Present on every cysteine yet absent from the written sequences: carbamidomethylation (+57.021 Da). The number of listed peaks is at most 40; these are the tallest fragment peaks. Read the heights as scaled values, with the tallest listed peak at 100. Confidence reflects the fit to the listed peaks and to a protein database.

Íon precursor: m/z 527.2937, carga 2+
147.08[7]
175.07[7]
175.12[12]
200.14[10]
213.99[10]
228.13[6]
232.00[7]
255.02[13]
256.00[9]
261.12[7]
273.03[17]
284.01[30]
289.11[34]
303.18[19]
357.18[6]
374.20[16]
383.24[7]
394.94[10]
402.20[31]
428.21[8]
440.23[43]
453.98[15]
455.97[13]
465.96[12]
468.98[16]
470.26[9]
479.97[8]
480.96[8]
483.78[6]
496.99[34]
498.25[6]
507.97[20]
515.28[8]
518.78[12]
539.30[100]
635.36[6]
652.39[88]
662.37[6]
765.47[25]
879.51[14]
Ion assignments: 175.12 -> y1; 303.18 -> y2; 440.23 -> y3; 539.30 -> y4; 652.39 -> y5; 765.47 -> y6; 383.24 -> y6^2; 879.51 -> y7; 483.78 -> y8^2; 175.07 -> b2; 289.11 -> b3; 402.20 -> b4; 515.28 -> b5; 635.36 -> y5-NH3; 498.25 -> b5-NH3; 147.08 -> a2; 261.12 -> a3; 374.20 -> a4; 518.78 -> precursor-NH3^2; 200.14 -> internal NL-CO; 228.13 -> internal NL
Sequence: SSNLIVHQR
ID confidence: leaning, 80%
Alternatives: SSNLLVHQR (doubtful, 20%)
The sequence fits with Ile and with Leu.
Observed mass: 1052.573 Da

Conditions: The sample was taken from Homo sapiens. Fragmentation method: HCD.